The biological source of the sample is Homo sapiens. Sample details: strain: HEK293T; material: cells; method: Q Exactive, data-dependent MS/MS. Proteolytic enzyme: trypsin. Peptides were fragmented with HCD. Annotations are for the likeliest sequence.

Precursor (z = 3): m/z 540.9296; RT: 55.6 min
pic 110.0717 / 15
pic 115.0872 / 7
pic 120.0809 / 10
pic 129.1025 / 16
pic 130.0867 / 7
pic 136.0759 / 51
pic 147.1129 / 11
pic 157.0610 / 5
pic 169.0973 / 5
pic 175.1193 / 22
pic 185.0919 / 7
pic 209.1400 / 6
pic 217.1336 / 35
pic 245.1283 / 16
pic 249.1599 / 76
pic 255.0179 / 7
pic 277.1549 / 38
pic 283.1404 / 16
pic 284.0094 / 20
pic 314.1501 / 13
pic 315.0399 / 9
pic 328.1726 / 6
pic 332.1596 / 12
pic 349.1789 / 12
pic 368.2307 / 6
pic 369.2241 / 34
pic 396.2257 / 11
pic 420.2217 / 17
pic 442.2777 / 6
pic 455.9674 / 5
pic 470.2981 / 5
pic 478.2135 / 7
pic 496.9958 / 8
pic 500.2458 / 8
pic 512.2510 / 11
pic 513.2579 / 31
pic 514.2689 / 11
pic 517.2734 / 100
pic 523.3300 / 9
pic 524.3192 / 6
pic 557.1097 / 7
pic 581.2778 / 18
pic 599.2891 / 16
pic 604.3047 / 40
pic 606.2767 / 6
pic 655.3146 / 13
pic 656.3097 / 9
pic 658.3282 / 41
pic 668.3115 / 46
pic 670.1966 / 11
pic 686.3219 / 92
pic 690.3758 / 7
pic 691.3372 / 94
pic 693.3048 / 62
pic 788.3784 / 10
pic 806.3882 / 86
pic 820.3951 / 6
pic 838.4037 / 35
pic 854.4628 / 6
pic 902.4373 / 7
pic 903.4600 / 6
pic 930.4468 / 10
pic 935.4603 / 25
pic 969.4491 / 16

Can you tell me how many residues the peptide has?
16 residues.

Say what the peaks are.
175.1193 = y1 +R, 349.1789 = y3 +SS, 420.2217 = y4 +A, 517.2734 = y5 +P, 604.3047 = y6 +S, 691.3372 = y7 +S, 838.4037 = y8 +F, 935.4603 = y9 +P, 328.1726 = b3 +RNG, 512.2510 = b5 +PS, 599.2891 = b6 +S, 686.3219 = b7 +S, 930.4468 = b9 +PF, 245.1283 = y2-NH3, 332.1596 = y3-NH3, 500.2458 = y5-NH3, 820.3951 = y8-H2O, 581.2778 = b6-H2O, 668.3115 = b7-H2O, 658.3282 = a7, 169.0973 = int. PA, 185.0919 = int. PS, 120.0809 = imm(F)

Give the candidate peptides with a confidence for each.
* RNGPSSSPFSSPASSR (0.99)
Another precursor seems to contribute: LYISQESDK [z=2] - 147.1129 = y1, 277.1549 = b2, 478.2135 = y4, 606.2767 = y5, 693.3048 = y6, 806.3882 = y7, 969.4491 = y8